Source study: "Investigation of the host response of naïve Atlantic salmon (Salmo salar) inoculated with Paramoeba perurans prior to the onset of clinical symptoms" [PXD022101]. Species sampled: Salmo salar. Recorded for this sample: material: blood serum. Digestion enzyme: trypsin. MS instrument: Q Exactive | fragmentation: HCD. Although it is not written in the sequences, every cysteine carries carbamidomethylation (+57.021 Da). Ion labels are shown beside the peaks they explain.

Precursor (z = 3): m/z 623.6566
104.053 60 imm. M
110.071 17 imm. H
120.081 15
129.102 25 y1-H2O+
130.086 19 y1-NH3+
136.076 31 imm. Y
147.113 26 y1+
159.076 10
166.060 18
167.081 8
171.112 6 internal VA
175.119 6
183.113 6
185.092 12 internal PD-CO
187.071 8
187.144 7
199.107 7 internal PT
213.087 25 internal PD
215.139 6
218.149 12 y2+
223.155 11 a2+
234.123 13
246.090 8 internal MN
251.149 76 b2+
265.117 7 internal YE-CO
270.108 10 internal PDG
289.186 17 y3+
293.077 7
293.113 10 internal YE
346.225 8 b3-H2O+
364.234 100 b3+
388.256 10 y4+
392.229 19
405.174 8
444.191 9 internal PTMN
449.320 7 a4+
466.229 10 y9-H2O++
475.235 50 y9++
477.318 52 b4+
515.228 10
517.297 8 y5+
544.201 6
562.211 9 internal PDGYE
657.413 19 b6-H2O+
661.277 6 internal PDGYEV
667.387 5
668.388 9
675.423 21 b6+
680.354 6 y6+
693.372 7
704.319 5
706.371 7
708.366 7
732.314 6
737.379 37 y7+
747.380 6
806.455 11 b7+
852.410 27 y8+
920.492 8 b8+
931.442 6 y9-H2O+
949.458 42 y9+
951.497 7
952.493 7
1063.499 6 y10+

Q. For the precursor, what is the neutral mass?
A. 1867.948 Da [(m/z − 1.00728) × 3].

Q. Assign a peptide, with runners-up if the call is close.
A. IHILPTMNPDGYEVAAK (high, 99%)